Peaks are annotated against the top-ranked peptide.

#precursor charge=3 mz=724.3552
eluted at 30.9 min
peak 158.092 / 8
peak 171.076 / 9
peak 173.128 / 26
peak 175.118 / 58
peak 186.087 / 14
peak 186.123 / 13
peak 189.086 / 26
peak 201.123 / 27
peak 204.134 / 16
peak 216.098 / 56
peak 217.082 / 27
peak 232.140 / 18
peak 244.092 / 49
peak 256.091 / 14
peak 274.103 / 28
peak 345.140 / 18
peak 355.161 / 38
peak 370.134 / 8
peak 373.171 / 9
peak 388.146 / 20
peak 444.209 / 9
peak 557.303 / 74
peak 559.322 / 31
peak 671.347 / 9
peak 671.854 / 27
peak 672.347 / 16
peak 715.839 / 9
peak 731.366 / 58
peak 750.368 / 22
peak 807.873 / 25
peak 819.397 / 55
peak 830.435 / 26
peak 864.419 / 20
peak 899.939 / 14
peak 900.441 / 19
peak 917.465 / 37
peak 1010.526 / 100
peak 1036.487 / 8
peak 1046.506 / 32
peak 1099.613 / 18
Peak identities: 175.118 y1, 1010.526 y9, 750.368 y14^2, 864.419 y16^2, 899.939 y17^2, 1036.487 y19^2, 201.123 b2, 373.171 b3, 444.209 b4, 807.873 b15^2, 158.092 y1-NH3, 355.161 b3-H2O, 173.128 a2, 186.123 int. GK, 216.098 int. D(cam)A-CO, 244.092 int. D(cam)A, 256.091 int. TD(cam)-H2O, 274.103 int. TD(cam), 345.140 int. TD(cam)A, 900.441 y17^2+i
Best hit: VTD(cam)AIDC(cam)GSGKPEQVPLGDR - 0.40; another sequence or form - 0.60

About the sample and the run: The sample analysed here came from Phaeodactylum tricornutum. The sample: material: cells. Proteins were cut into peptides with trypsin. Instrument = Q Exactive Plus.